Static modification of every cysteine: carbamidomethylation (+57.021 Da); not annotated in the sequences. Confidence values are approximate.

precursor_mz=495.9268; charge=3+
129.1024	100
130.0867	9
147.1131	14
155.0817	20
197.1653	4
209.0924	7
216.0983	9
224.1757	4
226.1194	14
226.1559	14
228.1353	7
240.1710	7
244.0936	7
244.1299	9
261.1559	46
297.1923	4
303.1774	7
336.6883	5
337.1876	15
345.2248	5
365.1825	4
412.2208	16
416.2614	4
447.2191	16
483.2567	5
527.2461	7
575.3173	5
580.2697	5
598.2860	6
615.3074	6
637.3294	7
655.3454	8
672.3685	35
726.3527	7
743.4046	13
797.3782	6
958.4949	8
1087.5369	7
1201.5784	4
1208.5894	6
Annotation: {"y1 +K": 147.1131, "y2 +N": 261.1559, "y4 +AD": 447.2191, "y5 +K": 575.3173, "y6 +P": 672.3685, "y6++": 336.6883, "y7 +A": 743.4046, "y9 +SQ": 958.4949, "y10 +E": 1087.5369, "y11 +N": 1201.5784, "b5": 615.3074, "y1-H2O": 129.1024, "y1-NH3": 130.0867, "y2-NH3": 244.1299, "y6-NH3": 655.3454, "b5-NH3": 598.2860, "b7-NH3": 797.3782, "b11-NH3": 1208.5894, "internal SQ": 216.0983, "internal PK": 226.1559, "internal LN": 228.1353, "internal NE": 244.0936, "internal APK": 297.1923, "internal PKAD": 412.2208}
Hits:
1. (carb)-KLNESQAPKADNK [0.90]
Elemental formula: C61H104N20O23; Monoisotopic mass: 1484.7583 Da; Bond coverage: 10 of 12; Protein match: Immunoglobulin G-binding protein A (spa, P38507); Protein positions: 203-215; Species: Staphylococcus aureus; Neutral mass: 1484.759 Da; Residues whose order the peaks leave open: K1-L2, A10-D11

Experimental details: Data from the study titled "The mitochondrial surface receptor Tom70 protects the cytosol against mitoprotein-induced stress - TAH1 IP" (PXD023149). The material is from Saccharomyces cerevisiae. Recorded for this sample: material: cell lysate; extract: GFP-Trap immunoprecipitate. Enzyme: trypsin. Spectra were acquired on Q Exactive HF. The software merged each recognised isotope cluster into one peak at charge 1.